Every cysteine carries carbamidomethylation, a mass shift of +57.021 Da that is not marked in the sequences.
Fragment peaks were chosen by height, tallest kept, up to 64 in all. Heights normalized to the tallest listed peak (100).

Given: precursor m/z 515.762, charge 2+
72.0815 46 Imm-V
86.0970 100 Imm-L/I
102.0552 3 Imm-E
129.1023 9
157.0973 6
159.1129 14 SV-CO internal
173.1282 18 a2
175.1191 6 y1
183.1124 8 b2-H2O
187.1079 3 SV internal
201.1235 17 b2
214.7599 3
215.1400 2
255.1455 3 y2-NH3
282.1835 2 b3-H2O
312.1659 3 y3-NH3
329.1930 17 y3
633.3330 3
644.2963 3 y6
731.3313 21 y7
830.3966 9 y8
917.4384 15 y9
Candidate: ISVSEGEGPR
Estimated probability: 0.99
Mods: none
Bonds covered: 6 of 9
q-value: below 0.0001
Precursor neutral mass: 1029.509 Da
Order not shown by the fragments: E5-E7, G8-P9

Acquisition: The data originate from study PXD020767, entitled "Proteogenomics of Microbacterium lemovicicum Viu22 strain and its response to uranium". Sample organism: Microbacterium sp. LEw-1055. Experimental condition: strain: Viu22. Protein digestion was performed with trypsin. Tandem mass spectra were obtained on Q Exactive HF.